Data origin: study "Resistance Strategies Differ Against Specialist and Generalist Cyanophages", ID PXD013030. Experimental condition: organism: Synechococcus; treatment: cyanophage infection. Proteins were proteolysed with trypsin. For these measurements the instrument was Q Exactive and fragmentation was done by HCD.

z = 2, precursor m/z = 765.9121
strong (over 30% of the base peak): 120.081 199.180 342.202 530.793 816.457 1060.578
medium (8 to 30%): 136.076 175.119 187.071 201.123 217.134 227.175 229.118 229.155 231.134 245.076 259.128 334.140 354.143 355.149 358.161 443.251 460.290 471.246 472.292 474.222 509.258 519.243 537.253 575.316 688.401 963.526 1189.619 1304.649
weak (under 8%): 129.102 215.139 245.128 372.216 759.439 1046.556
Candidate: LLDEPFGALDALTR, high
Formula: C69H111N17O22
Matched intensity: 78%
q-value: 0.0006
Measured neutral mass: 1529.810 Da
Peptide ends: one end was not made by the enzyme
Stretches of unproven order: A11-T13
Fragment ions:
m/z 120.081: immonium F
m/z 175.119: y1+
m/z 187.071: DA internal
m/z 199.180: a2+
m/z 201.123: LD-CO internal
m/z 215.139: LT internal
m/z 217.134: PF-CO internal
m/z 227.175: b2+
m/z 229.118: LD internal
m/z 245.076: DE internal
m/z 245.128: PF internal
m/z 342.202: b3+
m/z 358.161: LDE internal
m/z 443.251: a4+
m/z 460.290: y4+
m/z 471.246: b4+
m/z 530.793: y10++
m/z 575.316: y5+
m/z 688.401: y6+
m/z 759.439: y7+
m/z 816.457: y8+
m/z 963.526: y9+
m/z 1060.578: y10+
m/z 1189.619: y11+
m/z 1304.649: y12+